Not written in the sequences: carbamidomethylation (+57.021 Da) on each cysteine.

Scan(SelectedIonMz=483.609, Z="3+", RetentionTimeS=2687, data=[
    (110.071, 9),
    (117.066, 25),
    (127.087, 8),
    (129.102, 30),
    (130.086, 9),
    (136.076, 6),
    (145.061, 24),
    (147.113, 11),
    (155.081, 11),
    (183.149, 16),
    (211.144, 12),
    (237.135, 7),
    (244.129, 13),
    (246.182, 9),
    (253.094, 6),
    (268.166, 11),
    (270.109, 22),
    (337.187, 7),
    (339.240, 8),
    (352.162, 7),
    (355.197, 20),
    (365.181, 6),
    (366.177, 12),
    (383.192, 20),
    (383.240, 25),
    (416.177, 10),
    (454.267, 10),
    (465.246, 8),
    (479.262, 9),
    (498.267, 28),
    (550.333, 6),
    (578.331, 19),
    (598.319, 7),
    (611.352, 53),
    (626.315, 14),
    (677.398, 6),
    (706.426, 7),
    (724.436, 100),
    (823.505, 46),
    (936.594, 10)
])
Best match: SGVN[+0.9840]GPLVILDHVK
Confidence: firm, 99%
Chemical formula: C65H109N17O20
Calculated monoisotopic mass: 1447.8035 Da
Explained intensity: 87%
Bond coverage: 11 of 13
Organism: Homo sapiens
Measured neutral mass: 1447.805 Da
Order not fixed by the main ion series: S1-G2, N4-G5
Fragment assignments: 110.071 immonium H, 117.066 a2, 127.087 int GP-CO, 129.102 y1-H2O, 130.086 y1-NH3, 145.061 b2, 147.113 y1, 155.081 int GP, 183.149 int PL-CO, 211.144 int PL, 237.135 int HV, 244.129 b3, 246.182 y2, 253.094 int DH, 268.166 int GPL, 270.109 int N[+0.9840]GP, 352.162 int DHV, 366.177 int LDH, 383.192 int N[+0.9840]GPL, 383.240 y3, 416.177 b5, 465.246 int LDHV, 479.262 int ILDH, 498.267 y4, 598.319 a7, 611.352 y5, 626.315 b7, 706.426 y6-H2O, 724.436 y6, 823.505 y7, 936.594 y8

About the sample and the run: organism=Homo sapiens. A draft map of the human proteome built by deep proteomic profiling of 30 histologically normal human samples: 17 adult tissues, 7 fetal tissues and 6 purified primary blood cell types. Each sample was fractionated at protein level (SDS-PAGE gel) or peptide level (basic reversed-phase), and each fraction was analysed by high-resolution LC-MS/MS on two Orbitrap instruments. Conditions of this sample: clinical group: histologically normal; time: adult; material: monocytes; extract: basic reversed-phase peptide fractionation; method: basic reversed-phase fractionation, LTQ Orbitrap Velos; fraction: 23. Method used for fragmentation: HCD.